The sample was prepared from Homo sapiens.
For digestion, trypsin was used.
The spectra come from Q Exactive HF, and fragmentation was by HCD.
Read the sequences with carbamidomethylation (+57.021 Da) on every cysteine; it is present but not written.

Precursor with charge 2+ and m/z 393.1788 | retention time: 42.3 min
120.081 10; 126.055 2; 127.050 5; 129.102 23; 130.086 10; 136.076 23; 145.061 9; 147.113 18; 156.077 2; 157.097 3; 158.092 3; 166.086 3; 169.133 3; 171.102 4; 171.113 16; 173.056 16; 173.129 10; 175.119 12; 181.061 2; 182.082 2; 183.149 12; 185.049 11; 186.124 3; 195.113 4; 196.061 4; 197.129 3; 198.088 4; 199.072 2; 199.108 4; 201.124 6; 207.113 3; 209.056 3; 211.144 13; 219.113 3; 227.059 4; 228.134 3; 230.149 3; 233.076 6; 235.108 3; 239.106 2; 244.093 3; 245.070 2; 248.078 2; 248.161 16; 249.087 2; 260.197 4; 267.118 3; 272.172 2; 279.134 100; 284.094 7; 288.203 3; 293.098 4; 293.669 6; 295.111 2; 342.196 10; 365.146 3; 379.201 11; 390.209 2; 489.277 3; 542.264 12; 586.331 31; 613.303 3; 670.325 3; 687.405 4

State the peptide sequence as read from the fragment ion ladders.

The precursor appears at m/z 393.1788 with charge 2+; its neutral mass is 784.343 Da.

y fragments, read from the C-terminus, starting with one water and one proton (19.018):
y1 147.113: +128.095 = K
y2 248.161: +101.048 = T
y3 379.201: +131.040 = M
y4 542.264: +163.063 = Y
y5 613.303: +71.039 = A
y6 670.325: +57.022 = G
From the final y ion to the full peptide (MH+): 115.03 = D

b ions: N-terminus first, starting mass one proton (1.007):
b2 173.056: +172.049 = a gap that could be D + G
b3 244.093: +71.037 = A

This spectrum was matched to DGAYMTK, which has a computed mass of 784.343 Da.

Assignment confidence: very high, 99%
Labelled peaks: 129.10: y_1-H2O, 136.08: immonium Y, 147.11: y_1, 173.06: b_2, 248.16: y_2, 542.26: y_4, 379.20: y_3, 130.09: y_1-NH3, 145.06: a_2, 244.09: b_3, 613.30: y_5, 670.33: y_6, 230.15: y_2-H2O